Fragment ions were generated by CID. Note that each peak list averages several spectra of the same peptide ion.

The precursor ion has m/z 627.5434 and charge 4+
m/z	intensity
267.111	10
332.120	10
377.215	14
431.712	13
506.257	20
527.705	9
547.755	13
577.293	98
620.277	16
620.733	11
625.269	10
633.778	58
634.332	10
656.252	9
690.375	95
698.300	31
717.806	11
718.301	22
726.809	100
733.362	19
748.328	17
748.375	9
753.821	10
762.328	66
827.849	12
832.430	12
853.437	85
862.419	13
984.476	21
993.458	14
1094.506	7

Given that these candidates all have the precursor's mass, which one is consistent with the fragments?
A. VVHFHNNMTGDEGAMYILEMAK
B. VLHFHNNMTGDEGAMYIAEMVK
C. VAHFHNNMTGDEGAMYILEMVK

It's B: VLHFHNNMTGDEGAMYIAEMVK.

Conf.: 0.99
Explained peaks: [(726.81, "b13^2"), (577.29, "y5"), (690.38, "y6"), (853.44, "y7"), (762.33, "b14^2"), (633.78, "b11^2"), (698.30, "b12^2"), (718.30, "b13-NH3^2"), (984.48, "y8"), (506.26, "y4"), (993.46, "b8"), (377.22, "y3"), (431.71, "b7^2"), (547.76, "b9^2"), (862.42, "b7"), (827.85, "b15^2"), (717.81, "b13-H2O^2"), (625.27, "b11-NH3^2"), (753.82, "b14-NH3^2"), (332.12, "internal AEM"), (634.33, "b5"), (748.38, "b6"), (1094.51, "b9")]